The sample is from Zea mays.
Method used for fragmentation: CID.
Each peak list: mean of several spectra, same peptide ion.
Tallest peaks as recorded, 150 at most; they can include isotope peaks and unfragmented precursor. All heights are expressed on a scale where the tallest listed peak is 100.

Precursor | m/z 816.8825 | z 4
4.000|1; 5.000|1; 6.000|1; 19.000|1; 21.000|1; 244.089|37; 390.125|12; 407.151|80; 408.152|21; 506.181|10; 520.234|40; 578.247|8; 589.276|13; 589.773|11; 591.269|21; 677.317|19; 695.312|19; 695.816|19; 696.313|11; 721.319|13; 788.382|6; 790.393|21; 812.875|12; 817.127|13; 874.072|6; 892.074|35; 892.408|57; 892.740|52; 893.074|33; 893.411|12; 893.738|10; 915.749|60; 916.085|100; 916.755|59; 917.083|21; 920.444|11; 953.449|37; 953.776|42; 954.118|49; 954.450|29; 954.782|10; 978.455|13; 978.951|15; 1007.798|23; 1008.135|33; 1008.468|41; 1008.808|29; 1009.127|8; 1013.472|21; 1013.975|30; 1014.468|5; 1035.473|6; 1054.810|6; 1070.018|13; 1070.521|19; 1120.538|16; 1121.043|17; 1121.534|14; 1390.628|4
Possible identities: {"NEYLAGDDFTLADLSHLPN[Deamidated]SHYIVNSSDR": "firm"}
PTMs: deamidation on N19 | Bonds covered: 14 of 28 | Residues the ladder does not order: N1-E2, G6-F9, A12-D13, L14-L17, P18-N19, S20-H21, N25-R29
Assignments:
244.089	b2
390.125	b3-NH3
407.151	b3
408.152	b3+i
520.234	b4
578.247	y5
589.276	y10²⁺
589.773	y10²⁺+i
591.269	b5
677.317	y6
695.312	y12²⁺
695.816	y12²⁺+i
696.313	y12²⁺+2i
790.393	y7
892.074	y24³⁺
892.408	y24³⁺+i
892.740	y24³⁺+2i
893.074	y24³⁺+3i
915.749	y25³⁺
916.085	y25³⁺+i
920.444	y16²⁺
953.449	y8
954.450	y8+i
978.455	b18-NH3²⁺
978.951	b18-NH3²⁺+i
1007.798	y27³⁺
1008.135	y27³⁺+i
1008.468	y27³⁺+2i
1008.808	y27³⁺+3i
1013.472	y18²⁺
1013.975	y18²⁺+i
1014.468	y18²⁺+2i
1035.473	b19-H2O²⁺
1070.018	y19²⁺
1070.521	y19²⁺+i
1120.538	y20²⁺
1121.043	y20²⁺+i
1121.534	y20²⁺+2i